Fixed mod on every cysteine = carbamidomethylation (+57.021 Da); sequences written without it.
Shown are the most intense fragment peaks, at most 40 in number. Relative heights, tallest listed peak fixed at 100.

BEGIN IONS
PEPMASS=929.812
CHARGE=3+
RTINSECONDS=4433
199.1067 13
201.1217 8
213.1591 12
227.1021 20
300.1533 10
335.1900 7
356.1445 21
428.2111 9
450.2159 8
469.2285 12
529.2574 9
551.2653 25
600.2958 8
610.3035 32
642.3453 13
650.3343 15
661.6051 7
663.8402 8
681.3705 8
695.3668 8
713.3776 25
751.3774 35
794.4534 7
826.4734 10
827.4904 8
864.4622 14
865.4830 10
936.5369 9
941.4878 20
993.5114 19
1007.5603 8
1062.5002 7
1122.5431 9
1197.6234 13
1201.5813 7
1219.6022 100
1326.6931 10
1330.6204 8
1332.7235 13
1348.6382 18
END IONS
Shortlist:
1. IAAGDTLAIDLSQGLEPEEITVTDTSK (confidence 0.99)
Molecular formula: C119H199N29O47 | Calculated monoisotopic mass: 2786.4073 Da | Bond coverage: 16 of 26 | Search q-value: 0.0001
Matched peaks: 199.1067 is internal EP-CO; 201.1217 is internal LS; 227.1021 is internal EP; 300.1533 is internal AID; 335.1900 is y3; 356.1445 is internal EPE; 428.2111 is b5; 450.2159 is y4; 469.2285 is internal LEPE; 529.2574 is b6; 551.2653 is y5; 610.3035 is y11²⁺; 642.3453 is b7; 650.3343 is y6; 695.3668 is b8-H2O; 713.3776 is b8; 751.3774 is y7; 864.4622 is y8; 941.4878 is b10; 993.5114 is y9; 1122.5431 is y10; 1201.5813 is y11-H2O; 1219.6022 is y11; 1326.6931 is b14; 1330.6204 is y12-H2O; 1348.6382 is y12

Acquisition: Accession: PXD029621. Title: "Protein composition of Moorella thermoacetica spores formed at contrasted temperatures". The sample material stems from Moorella thermoacetica ATCC 39073. Recorded for this sample: strain: ATCC 39073; material: spores; treatment: sporulation at 55 °C; medium: meat liver agar; extract: total spore protein extract. The protease used was trypsin. MS/MS on Exactive Plus, fragmentation by HCD.